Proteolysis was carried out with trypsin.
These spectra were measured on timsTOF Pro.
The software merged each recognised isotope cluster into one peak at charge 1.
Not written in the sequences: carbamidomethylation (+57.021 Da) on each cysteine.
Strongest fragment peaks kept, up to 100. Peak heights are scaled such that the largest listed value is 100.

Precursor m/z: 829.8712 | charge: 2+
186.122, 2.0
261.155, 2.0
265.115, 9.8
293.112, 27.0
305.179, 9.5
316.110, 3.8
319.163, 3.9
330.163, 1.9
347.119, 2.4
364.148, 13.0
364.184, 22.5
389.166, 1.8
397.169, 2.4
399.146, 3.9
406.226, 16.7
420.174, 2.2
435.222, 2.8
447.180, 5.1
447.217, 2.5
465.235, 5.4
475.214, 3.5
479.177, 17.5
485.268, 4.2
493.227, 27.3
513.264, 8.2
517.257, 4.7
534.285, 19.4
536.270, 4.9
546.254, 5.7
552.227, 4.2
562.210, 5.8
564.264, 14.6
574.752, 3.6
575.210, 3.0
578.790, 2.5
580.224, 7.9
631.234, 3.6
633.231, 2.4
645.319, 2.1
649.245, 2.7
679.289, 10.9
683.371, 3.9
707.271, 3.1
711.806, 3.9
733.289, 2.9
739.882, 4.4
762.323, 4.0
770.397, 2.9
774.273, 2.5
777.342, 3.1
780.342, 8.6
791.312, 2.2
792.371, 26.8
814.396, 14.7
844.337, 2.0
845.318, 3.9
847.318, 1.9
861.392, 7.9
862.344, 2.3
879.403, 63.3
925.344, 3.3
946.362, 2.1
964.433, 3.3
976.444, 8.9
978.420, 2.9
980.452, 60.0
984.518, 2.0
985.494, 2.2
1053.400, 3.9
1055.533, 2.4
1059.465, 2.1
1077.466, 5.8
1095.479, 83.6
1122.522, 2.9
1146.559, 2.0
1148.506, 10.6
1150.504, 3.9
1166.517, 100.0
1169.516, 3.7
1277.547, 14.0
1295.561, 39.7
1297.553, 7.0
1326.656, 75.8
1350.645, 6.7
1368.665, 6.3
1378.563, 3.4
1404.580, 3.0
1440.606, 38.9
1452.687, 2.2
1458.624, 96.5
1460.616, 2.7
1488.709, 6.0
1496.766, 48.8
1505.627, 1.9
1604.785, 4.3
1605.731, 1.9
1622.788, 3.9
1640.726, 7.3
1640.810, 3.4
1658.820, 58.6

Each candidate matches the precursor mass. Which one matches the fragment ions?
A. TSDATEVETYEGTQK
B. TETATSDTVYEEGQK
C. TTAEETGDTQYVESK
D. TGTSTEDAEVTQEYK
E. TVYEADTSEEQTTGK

TVYEADTSEEQTTGK, option E. A count of matched b and y ions gives 0 for A, 0 for B, 1 for C, 0 for D and 15 for E.

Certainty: confident, 99%
Matched peaks: y2-18 at 186.122, internal YE at 293.112, y3 at 305.179, internal EAD at 316.110, internal YEA at 364.148, b3 at 364.184, y4 at 406.226, a4 at 465.235, b4-18 at 475.214, internal YEAD at 479.177, b4 at 493.227, y5-17 at 517.257, y5 at 534.285, a5 at 536.270, b5-18 at 546.254, b5 at 564.264, y11-18(2+) at 574.752, y6-18 at 645.319, b6 at 679.289, b7-18 at 762.323, b7 at 780.342, y7 at 792.371, y8-18 at 861.392, y8 at 879.403, b9-18 at 978.420, y9 at 980.452, y10-18 at 1077.466, y10 at 1095.479, y11-18 at 1148.506, y11 at 1166.517, y12-18 at 1277.547, y12 at 1295.561, y13-18 at 1440.606, y13 at 1458.624